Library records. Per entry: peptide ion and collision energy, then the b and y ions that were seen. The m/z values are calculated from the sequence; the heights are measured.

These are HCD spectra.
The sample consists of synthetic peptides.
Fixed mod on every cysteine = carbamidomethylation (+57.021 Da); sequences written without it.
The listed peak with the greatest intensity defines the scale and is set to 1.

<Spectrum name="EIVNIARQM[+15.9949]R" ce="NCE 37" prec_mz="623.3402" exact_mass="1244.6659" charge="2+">
<productMz>243.134 175.119 456.245 796.468 342.202 558.819 924.526 569.329 322.154</productMz>
<intensity>1.00 0.77 0.21 0.16 0.15 0.10 0.09 0.08 0.08</intensity>
<ann>"b2" "y1" "b4" "b7" "b3" "y9^2+" "b8" "b5" "y2"</ann>
</Spectrum>

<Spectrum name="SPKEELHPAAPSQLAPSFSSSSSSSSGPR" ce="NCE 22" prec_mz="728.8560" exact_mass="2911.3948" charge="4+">
<productMz>778.907 678.805 686.846 743.388 519.607 495.928 764.353 677.321 1356.603 851.385 590.289 938.417 1025.449 659.002 503.257 714.323 329.193 870.949 416.225 944.484 458.233 586.763 551.958 1172.518 988.000 513.228 530.775 185.092 580.969 821.415 272.172 629.992 1259.550 469.712 622.817 426.196 157.097 717.023 1031.516 571.272 382.680 175.119 415.547 411.211</productMz>
<intensity>1.00 0.55 0.29 0.20 0.14 0.12 0.12 0.11 0.11 0.09 0.07 0.07 0.07 0.05 0.05 0.04 0.04 0.04 0.03 0.03 0.03 0.02 0.02 0.02 0.02 0.02 0.02 0.02 0.02 0.01 0.01 0.01 0.01 0.01 0.01 0.01 0.01 0.01 0.01 0.01 0.01 0.01 0.01 0.01</intensity>
<ann>"b15^2+" "y14^2+" "b13^2+" "b14^2+" "b15^3+" "b14^3+" "y8" "y7" "y14" "y9" "y6" "y10" "y11" "b19^3+" "y5" "y15^2+" "y3" "b17^2+" "y4" "b18^2+" "b13^3+" "y12^2+" "b16^3+" "y12" "b19^2+" "y11^2+" "b10^2+" "b2" "b17^3+" "b7" "y2" "b18^3+" "y13" "y10^2+" "b12^2+" "y9^2+" "b3^2+" "b21^3+" "b20^2+" "b5" "y8^2+" "y1" "b12^3+" "b7^2+"</ann>
</Spectrum>

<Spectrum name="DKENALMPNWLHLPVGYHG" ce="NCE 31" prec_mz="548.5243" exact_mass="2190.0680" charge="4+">
<productMz>695.357 629.304 671.336 558.252 213.098 879.447 742.388 463.907 433.183 760.877 487.215 646.830 315.156 992.531 589.809 1178.611 440.227 802.376 532.251 373.172 279.630 817.419</productMz>
<intensity>1.00 0.66 0.60 0.49 0.38 0.27 0.17 0.15 0.13 0.11 0.11 0.10 0.10 0.10 0.10 0.09 0.07 0.06 0.06 0.05 0.04 0.04</intensity>
<ann>"y12^2+" "y6" "b6" "b5" "y2" "y8" "y7" "y12^3+" "y4" "y13^2+" "b4" "y11^2+" "y6^2+" "y9" "y10^2+" "y10" "y8^2+" "b7" "y5" "b3" "b5^2+" "y14^2+"</ann>
</Spectrum>

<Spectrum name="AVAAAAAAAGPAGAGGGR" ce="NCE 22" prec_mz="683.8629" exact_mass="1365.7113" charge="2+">
<productMz>699.353 668.373 642.332 770.390 597.336 841.427 526.298 912.465 725.394 455.261 983.502 384.224 313.187 1054.539 474.242 346.183 242.150 598.810 563.292 417.220 1021.543 893.484 289.162 950.505 527.773 1125.576 1196.613 1078.564 232.140 545.279 1135.585 492.254</productMz>
<intensity>1.00 0.51 0.45 0.45 0.44 0.33 0.31 0.23 0.23 0.21 0.15 0.13 0.07 0.06 0.05 0.04 0.04 0.03 0.02 0.02 0.02 0.01 0.01 0.01 0.01 0.01 0.01 0.01 0.01 0.01 0.01 0.01</intensity>
<ann>"y9" "b9" "y8" "y10" "b8" "y11" "b7" "y12" "b10" "b6" "y13" "b5" "b4" "y14" "y6" "y4" "b3" "y16^2+" "y15^2+" "y5" "b14" "b12" "y3" "b13" "y14^2+" "y15" "y16" "b15" "y2" "y7" "b16" "y13^2+"</ann>
</Spectrum>

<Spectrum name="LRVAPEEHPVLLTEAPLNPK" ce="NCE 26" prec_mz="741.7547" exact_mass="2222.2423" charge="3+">
<productMz>621.354 932.495 466.751 564.812 244.166 677.896 982.557 646.385 828.459 147.113 1095.641 933.528 869.473 795.436 792.941 568.345 639.382 515.277 768.425 1291.762 358.208</productMz>
<intensity>1.00 0.78 0.78 0.73 0.63 0.59 0.49 0.49 0.48 0.47 0.46 0.44 0.41 0.40 0.34 0.32 0.24 0.22 0.21 0.15 0.13</intensity>
<ann>"b11^2+" "b8" "b8^2+" "b10^2+" "y2" "b12^2+" "y9" "y12^2+" "b15^2+" "y1" "y10" "b17^2+" "y8" "b7" "b14^2+" "y5" "y6" "b9^2+" "y7" "y12" "y3"</ann>
</Spectrum>